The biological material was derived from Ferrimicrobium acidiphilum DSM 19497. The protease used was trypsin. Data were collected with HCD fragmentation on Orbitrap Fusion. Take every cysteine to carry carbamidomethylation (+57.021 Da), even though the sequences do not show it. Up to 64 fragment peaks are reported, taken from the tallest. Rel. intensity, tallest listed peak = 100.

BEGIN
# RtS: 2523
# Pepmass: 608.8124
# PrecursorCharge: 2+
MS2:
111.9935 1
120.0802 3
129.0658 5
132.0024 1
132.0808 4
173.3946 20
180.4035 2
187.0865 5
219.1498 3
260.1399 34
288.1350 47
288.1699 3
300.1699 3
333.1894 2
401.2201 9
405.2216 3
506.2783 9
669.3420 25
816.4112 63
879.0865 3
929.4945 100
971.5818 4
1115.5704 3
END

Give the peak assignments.
  120.0802 Imm-F
  260.1399 a2
  288.1350 b2
  300.1699 int WL
  401.2201 b3
  506.2783 y4
  669.3420 y5
  816.4112 y6
  929.4945 y7
  1115.5704 y8

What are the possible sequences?
- TWLFYTMVR (prob. 0.99)

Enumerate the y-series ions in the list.
y4, y5, y6, y7 and y8.

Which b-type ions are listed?
b2 and b3.

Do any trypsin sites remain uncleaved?
Zero missed sites.

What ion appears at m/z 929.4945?
The peak at m/z 929.4945 is y7: the last 7 residues (LFYTMVR), charge 1+.